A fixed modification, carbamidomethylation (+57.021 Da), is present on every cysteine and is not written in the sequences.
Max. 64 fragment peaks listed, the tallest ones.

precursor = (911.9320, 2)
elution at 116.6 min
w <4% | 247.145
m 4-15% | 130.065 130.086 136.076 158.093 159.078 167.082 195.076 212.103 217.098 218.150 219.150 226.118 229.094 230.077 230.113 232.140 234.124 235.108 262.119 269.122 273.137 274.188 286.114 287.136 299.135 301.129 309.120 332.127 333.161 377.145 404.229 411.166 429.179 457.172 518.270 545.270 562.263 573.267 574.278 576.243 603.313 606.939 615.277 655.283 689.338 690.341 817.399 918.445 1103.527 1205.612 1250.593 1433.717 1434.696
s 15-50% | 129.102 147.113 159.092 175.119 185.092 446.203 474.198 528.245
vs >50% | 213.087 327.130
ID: PDNFVFGQTGAGNNWAK (secure)
Elemental formula: C82H115N23O25; Calculated monoisotopic mass: 1821.8434 Da; Precursor mass error: +3.3 ppm; Bond coverage: 12 of 16; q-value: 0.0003; Precursor neutral mass: 1821.849 Da; Residues whose order the peaks leave open: P1-D2, G7-Q8, G10-A11, G12-N13
Marked peaks: 147.113 = y1+ | 218.150 = y2+ | 404.229 = y3+ | 518.270 = y4+ | 689.338 = y6+ | 817.399 = y8+ | 918.445 = y9+ | 1103.527 = y11+ | 1250.593 = y12+ | 213.087 = b2+ | 327.130 = b3+ | 474.198 = b4+ | 573.267 = b5+ | 129.102 = y1-H2O+ | 130.086 = y1-NH3+ | 195.076 = b2-H2O+ | 309.120 = b3-H2O+ | 457.172 = b4-NH3+ | 185.092 = a2+ | 299.135 = a3+ | 446.203 = a4+ | 545.270 = a5+ | 159.078 = internal-TG | 212.103 = internal-QT-H2O | 219.150 = internal-FV-CO | 229.094 = internal-NN | 230.077 = internal-DN | 230.113 = internal-QT | 234.124 = internal-NF-CO | 247.145 = internal-FV | 262.119 = internal-NF | 269.122 = internal-GQT-H2O | 273.137 = internal-NW-CO | 286.114 = internal-GNN | 287.136 = internal-GQT | 301.129 = internal-NW | 377.145 = internal-DNF | 159.092 = immonium W

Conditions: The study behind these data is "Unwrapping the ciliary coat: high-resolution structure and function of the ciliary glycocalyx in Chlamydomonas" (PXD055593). The sample analysed here came from Chlamydomonas reinhardtii. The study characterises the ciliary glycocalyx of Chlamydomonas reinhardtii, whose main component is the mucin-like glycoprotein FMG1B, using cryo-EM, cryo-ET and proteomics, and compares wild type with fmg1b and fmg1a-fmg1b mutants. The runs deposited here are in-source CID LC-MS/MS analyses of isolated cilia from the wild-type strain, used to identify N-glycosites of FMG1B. Sample details: strain: M32; genotype: wild type; material: isolated cilia. Enzymatic digestion was performed using trypsin. These are HCD spectra acquired on Q Exactive HF.